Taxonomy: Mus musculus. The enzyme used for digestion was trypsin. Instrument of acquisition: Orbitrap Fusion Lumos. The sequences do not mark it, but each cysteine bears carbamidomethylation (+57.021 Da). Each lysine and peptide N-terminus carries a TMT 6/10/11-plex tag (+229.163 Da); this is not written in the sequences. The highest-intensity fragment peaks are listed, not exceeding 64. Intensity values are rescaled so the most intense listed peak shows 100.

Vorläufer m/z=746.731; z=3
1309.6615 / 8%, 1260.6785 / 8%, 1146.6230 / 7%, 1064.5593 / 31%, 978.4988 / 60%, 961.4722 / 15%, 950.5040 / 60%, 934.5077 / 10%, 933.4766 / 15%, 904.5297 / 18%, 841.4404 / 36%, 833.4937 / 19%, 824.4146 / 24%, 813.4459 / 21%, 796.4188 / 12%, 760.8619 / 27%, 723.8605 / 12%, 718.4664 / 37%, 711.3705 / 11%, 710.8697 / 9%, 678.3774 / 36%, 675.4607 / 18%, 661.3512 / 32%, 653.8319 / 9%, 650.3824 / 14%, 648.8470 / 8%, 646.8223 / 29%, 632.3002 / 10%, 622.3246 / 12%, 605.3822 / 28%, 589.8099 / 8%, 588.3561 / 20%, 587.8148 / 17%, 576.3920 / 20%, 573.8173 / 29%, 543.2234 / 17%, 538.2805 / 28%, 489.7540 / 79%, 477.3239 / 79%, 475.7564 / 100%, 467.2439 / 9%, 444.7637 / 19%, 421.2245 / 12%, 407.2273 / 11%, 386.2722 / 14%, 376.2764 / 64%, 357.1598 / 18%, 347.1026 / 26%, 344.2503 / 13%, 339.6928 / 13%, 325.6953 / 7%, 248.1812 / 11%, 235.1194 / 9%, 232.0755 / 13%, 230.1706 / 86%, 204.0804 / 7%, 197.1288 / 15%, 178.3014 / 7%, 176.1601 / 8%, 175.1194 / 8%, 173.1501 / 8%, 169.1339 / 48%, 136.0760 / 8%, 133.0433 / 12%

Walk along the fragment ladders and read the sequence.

A precursor at m/z 746.731 with charge 3+ means a neutral mass of 2237.171 Da.

We read the y series from the C-terminus, starting from water plus a proton (19.018):
y1 376.2764: +357.2586 = K(+229.16)
y2 477.3239: +101.0475 = T
y3 605.3822: +128.0583 = Q
y4 718.4664: +113.0842 = L/I
y5 833.4937: +115.0273 = D
y6 904.5297: +71.0360 = A
y7 1064.5593: +160.0296 = C(+57.02)
y9 1260.6785: +196.1192 = possibly P + V
Remainder from the last y ion to MH+: 977.50 = residues left unassigned

Reading from the N-terminal end, the b series starts at a proton (1.007):
b1 386.2722: +385.2649 = R with the terminal +229.16
b3 678.3774: +292.1052 = possibly E + Y
b4 841.4404: +163.0630 = Y
b5 978.4988: +137.0584 = H

These singly charged ions give only part of the sequence: R<gap 292.1052>YH<gap 196.1192>CADLQTK. Leu and Ile weigh the same, so both are written L.

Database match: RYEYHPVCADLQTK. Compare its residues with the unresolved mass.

YE accounts for the 292.1052 gap (calc. 292.106).
PV accounts for the 196.1192 gap (calc. 196.121).
Whole peptide: calculated 2237.167 Da, measured 2237.171.

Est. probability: 0.99
Labelled peaks:
| m/z | ion |
|---|---|
| 133.0433 | immonium C(cam) |
| 136.0760 | immonium Y |
| 169.1339 | int PV-CO |
| 197.1288 | int PV |
| 204.0804 | int CA-CO |
| 230.1706 | whole tag |
| 232.0755 | int CA |
| 235.1194 | int HP |
| 339.6928 | b3(2+) |
| 347.1026 | int CAD |
| 357.1598 | int PVC |
| 376.2764 | y1 |
| 386.2722 | b1 |
| 421.2245 | b4(2+) |
| 477.3239 | y2 |
| 489.7540 | b5(2+) |
| 538.2805 | b6(2+) |
| 543.2234 | int PVCAD |
| 587.8148 | b7(2+) |
| 588.3561 | y3-NH3 |
| 605.3822 | y3 |
| 650.3824 | a3 |
| 661.3512 | b3-NH3 |
| 678.3774 | b3 |
| 718.4664 | y4 |
| 760.8619 | b10(2+) |
| 813.4459 | a4 |
| 824.4146 | b4-NH3 |
| 833.4937 | y5 |
| 841.4404 | b4 |
| 904.5297 | y6 |
| 950.5040 | a5 |
| 961.4722 | b5-NH3 |
| 978.4988 | b5 |
| 1064.5593 | y7 |
| 1260.6785 | y9 |